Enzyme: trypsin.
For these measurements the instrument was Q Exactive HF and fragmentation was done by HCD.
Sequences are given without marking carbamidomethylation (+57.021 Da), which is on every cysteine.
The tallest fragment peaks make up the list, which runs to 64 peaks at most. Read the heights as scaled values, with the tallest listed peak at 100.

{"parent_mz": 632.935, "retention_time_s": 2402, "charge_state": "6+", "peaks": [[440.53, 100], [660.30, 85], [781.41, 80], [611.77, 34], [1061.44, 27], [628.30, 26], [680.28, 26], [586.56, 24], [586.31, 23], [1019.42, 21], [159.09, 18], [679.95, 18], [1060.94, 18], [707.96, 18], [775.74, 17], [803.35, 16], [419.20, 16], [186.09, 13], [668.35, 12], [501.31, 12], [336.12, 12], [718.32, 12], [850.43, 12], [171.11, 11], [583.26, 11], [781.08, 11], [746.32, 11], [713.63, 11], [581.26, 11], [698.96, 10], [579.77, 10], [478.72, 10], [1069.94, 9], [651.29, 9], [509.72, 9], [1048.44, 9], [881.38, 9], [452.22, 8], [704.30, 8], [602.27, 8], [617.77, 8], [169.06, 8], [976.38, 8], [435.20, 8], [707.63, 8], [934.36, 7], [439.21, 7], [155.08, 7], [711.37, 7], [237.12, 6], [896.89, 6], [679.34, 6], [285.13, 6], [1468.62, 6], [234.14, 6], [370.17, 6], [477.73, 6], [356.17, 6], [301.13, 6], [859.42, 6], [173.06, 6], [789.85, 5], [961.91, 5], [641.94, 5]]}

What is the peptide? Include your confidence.
AVFHYHSNYDSFHWMDTYGDPGFHYHEAM(+15.99)SK
How sure: almost certain, 99%

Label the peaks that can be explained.
155.08 is int PG; 159.09 is imm W; 171.11 is b2; 173.06 is int GD; 234.14 is y2; 285.13 is int FH; 301.13 is int HY; 336.12 is int YGD; 439.21 is int PGFH; 440.53 is y11^3; 452.22 is y4; 477.73 is y8-CH4SO^2; 478.72 is b8^2; 509.72 is y8^2; 579.77 is y10-CH4SO^2; 581.26 is y5; 583.26 is y9^2; 602.27 is int PGFHY; 611.77 is y10^2; 617.77 is b10^2; 628.30 is y11-CH4SO^2; 651.29 is y11-H2O^2; 660.30 is y11^2; 679.95 is b16^3; 680.28 is b16^3 13C; 713.63 is b17^3; 718.32 is y6; 746.32 is y13^2; 803.35 is b13^2; 881.38 is y7; 961.91 is b15^2; 1019.42 is b16^2; 1060.94 is b17-H2O^2; 1061.44 is b17-NH3^2; 1069.94 is b17^2; 1468.62 is b12

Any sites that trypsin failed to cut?
No missed sites.

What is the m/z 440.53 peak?
The ion y11^3 accounts for m/z 440.53: the last 11 residues (PGFHYHEAMSK), charge 3+.

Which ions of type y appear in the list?
y2, y4, y5, y6, y7, y8, y9, y10, y11 and y13.